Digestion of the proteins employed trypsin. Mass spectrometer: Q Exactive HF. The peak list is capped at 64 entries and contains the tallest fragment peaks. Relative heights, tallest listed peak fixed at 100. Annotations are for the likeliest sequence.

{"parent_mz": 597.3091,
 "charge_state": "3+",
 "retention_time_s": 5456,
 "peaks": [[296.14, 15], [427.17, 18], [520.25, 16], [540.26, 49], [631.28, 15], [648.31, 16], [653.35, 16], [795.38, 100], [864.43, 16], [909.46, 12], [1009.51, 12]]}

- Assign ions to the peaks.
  {"520.25": "y4+", "648.31": "y5+ +Q", "795.38": "y6+ +F", "1009.51": "y8+ +TL", "296.14": "b3+ +TGH", "427.17": "b4+ +M", "540.26": "b5+ +I", "653.35": "b6+ +L", "631.28": "y5-NH3+", "864.43": "b8-H2O+"}

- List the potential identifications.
  1) TGHMILQTLFQNC[Carbamidomethyl]VK | very strong

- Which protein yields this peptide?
  Succinate dehydrogenase flavoprotein subunit (NS220_07595, A0A147EXT3, Microbacterium testaceum), residues 152 to 166; number of other genes with the same peptide: 4.

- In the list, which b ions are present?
  b3, b4, b5 and b6.

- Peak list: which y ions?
  y4, y5, y6 and y8.